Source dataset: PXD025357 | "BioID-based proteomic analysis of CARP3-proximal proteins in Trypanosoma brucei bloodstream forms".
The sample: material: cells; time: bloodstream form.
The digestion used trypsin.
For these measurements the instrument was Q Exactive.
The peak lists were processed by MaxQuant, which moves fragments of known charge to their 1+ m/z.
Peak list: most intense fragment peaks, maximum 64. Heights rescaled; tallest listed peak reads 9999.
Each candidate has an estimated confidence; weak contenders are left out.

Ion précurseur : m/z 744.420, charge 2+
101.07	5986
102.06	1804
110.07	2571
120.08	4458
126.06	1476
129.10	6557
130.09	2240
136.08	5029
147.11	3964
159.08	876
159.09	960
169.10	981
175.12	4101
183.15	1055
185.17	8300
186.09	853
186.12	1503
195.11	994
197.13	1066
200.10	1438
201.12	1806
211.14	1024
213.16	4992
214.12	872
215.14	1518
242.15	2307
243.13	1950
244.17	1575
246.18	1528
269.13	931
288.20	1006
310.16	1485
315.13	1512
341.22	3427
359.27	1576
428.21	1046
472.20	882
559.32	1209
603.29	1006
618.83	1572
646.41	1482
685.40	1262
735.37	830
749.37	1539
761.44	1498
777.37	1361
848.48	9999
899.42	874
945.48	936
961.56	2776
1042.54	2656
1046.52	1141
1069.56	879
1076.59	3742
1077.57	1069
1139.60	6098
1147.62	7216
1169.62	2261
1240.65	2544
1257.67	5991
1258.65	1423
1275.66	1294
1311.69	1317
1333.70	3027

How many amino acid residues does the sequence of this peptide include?
Residue count: 14.

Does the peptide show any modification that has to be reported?
Yes. On the peptide: deamidation on N5.

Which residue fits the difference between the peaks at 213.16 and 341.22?
Here the gap is 128.06, a match for glutamine (Q) with its residue mass of 128.06.

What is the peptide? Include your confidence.
- VLQAN[Deamidated]ISDTSVIVK, near certain

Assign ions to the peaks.
y8 = 848.48, a2 = 185.17, y11 = 1147.62, y1-H2O = 129.10, y12-H2O = 1257.67, immonium Q = 101.07, b2 = 213.16, y1 = 147.11, y10 = 1076.59, b3 = 341.22, y9 = 961.56, int(LQ) = 242.15, y1-NH3 = 130.09, int(IS) = 201.12, y3 = 359.27, y2 = 246.18, int(QAN[Deamidated]) = 315.13, y7 = 761.44, y6 = 646.41, int(QA) = 200.10, y12-NH3 = 1258.65, int(LQAN[Deamidated]) = 428.21

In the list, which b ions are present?
b2 and b3.

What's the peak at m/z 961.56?
m/z 961.56 is y9: the last 9 residues (ISDTSVIVK), charge 1+.